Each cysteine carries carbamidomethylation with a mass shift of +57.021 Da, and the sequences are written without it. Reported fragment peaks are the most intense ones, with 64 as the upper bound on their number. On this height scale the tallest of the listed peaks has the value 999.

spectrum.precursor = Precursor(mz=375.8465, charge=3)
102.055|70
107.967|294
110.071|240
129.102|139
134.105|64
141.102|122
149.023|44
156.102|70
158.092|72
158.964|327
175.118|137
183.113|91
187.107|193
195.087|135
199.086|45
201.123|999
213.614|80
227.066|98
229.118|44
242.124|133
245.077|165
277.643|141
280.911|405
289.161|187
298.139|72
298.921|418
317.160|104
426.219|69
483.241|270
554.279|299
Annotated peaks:
- immonium E, 102.055
- immonium H, 110.071
- y1-NH3, 158.092
- y1, 175.118
- int. GH, 195.087
- a2, 201.123
- y4(2+), 213.614
- int. ED-H2O, 227.066
- b2, 229.118
- y5(2+), 242.124
- int. ED, 245.077
- y6(2+), 277.643
- y3, 289.161
- y4, 426.219
- y5, 483.241
- y6, 554.279
Match: DLEDVAGHGGR, 99%
Modified residues: none
Backbone bonds with an ion: 6 of 10
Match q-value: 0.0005
Protein's organism: Rattus norvegicus
Measured neutral mass: 1124.518 Da
Stretches of unproven order: D1-L2, E3-V5

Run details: Sample species: Rattus norvegicus. Recorded for this sample: method: nanoLC-MS/MS, data-dependent acquisition, label-free. The enzyme used for digestion was trypsin.